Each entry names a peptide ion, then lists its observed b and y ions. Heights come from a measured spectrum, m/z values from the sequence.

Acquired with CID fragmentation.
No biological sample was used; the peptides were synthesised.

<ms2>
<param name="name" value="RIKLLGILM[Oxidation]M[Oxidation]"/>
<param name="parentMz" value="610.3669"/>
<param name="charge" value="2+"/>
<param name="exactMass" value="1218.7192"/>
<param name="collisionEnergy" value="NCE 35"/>
<mz_values>270.192 313.089 398.287 426.173 454.326 475.774 511.371 527.844 532.316 539.257 596.278 624.456 681.477 709.362 794.561 822.446 907.645 950.541 1054.681 1063.625</mz_values>
<intensity_values>60 500 200 520 60 10 270 270 70 60 330 550 110 190 1000 140 860 40 160 20</intensity_values>
<assignment>"b2" "y2" "b3" "y3" "b8^2" "y8^2" "b4" "b9^2" "y9^2" "y4" "y5" "b5" "b6" "y6" "b7" "y7" "b8" "y8" "b9" "y9"</assignment>
</ms2>

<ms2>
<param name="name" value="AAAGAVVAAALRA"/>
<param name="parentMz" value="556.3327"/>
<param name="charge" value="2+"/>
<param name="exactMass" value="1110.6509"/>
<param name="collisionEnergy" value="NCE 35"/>
<mz_values>246.156 271.140 342.177 359.240 385.748 430.277 441.246 501.314 511.809 540.314 572.352 611.351 671.420 682.388 753.425 770.488 866.509</mz_values>
<intensity_values>38 12 38 38 1000 50 88 75 600 50 75 62 100 62 50 50 62</intensity_values>
<assignment>"y2" "b4" "b5" "y3" "y8^2" "y4" "b6" "y5" "b12^2" "b7" "y6" "b8" "y7" "b9" "b10" "y8" "b11"</assignment>
</ms2>

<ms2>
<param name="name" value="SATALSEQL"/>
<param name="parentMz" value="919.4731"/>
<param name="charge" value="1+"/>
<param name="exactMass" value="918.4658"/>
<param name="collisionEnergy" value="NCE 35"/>
<mz_values>389.203 444.245 476.235 531.277 589.319 660.356 761.404 788.378 832.441</mz_values>
<intensity_values>37 222 99 173 198 580 247 1000 86</intensity_values>
<assignment>"y3" "b5" "y4" "b6" "y5" "y6" "y7" "b8" "y8"</assignment>
</ms2>

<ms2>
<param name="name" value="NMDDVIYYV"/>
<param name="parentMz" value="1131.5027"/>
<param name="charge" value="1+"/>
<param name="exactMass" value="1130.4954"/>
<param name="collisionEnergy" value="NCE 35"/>
<mz_values>361.118 444.213 476.145 557.297 575.213 656.365 688.297 851.360 886.419 1014.424</mz_values>
<intensity_values>30 10 30 40 130 20 330 520 10 1000</intensity_values>
<assignment>"b3" "y3" "b4" "y4" "b5" "y5" "b6" "b7" "y7" "b8"</assignment>
</ms2>

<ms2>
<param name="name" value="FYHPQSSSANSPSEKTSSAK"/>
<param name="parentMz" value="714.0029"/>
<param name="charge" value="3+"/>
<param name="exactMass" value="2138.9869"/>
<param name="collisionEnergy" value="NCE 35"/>
<mz_values>311.139 424.190 448.198 467.746 493.262 511.262 560.246 568.283 603.802 621.357 652.289 673.309 690.834 695.805 734.350 750.399 760.341 798.379 824.374 837.431 847.373 915.435 934.405 961.929 997.448 1005.442 1021.516 1119.485 1206.596 1519.645</mz_values>
<intensity_values>20 10 220 160 50 50 40 30 30 70 10 40 30 30 30 20 20 30 10 100 1000 90 200 10 40 40 30 40 50 10</intensity_values>
<assignment>"b2" "b7^2" "b3" "y9^2" "y5" "y10^2" "b10^2" "y11^2" "y12^2" "y6" "b12^2" "b5" "y14^2" "b13^2" "y15^2" "y7" "b6" "y16^2" "b15^2" "y8" "b7" "y18^2" "b8" "b18^2" "b19^2" "b9" "y10" "b10" "y12" "b14"</assignment>
</ms2>

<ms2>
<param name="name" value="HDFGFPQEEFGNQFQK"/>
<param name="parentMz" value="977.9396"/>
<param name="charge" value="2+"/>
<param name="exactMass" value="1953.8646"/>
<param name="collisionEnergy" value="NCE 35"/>
<mz_values>400.162 422.240 457.183 550.298 604.251 664.341 676.318 701.304 721.363 749.852 767.323 829.363 840.857 851.897 868.431 909.410 958.405 997.474 1087.448 1126.516 1234.516 1254.575 1291.538 1351.628 1405.581 1498.696 1533.639 1555.718 1680.708 1702.786 1808.766 1817.813</mz_values>
<intensity_values>40 50 70 20 510 30 100 20 130 20 30 60 20 50 180 20 100 100 140 80 120 20 30 1000 40 50 60 140 50 190 30 20</intensity_values>
<assignment>"b3" "y3" "b4" "y4" "b5" "y5" "y11^2" "b6" "y6" "y12^2" "b13^2" "b7" "b14^2" "y14^2" "y7" "y15^2" "b8" "y8" "b9" "y9" "b10" "y10" "b11" "y11" "b12" "y12" "b13" "y13" "b14" "y14" "b15" "y15"</assignment>
</ms2>

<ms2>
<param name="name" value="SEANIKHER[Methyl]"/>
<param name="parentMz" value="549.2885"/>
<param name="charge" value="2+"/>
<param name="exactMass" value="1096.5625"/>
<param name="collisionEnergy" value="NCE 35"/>
<mz_values>189.135 217.082 288.119 318.177 348.711 402.162 405.733 441.251 455.236 505.773 515.246 583.331 643.341 696.415 780.400 810.458 881.495 909.442</mz_values>
<intensity_values>160 130 90 120 30 180 190 1000 760 80 260 730 20 190 30 130 130 200</intensity_values>
<assignment>"y1" "b2" "b3" "y2" "y5^2" "b4" "y6^2" "y7^2" "y3" "y8^2" "b5" "y4" "b6" "y5" "b7" "y6" "y7" "b8"</assignment>
</ms2>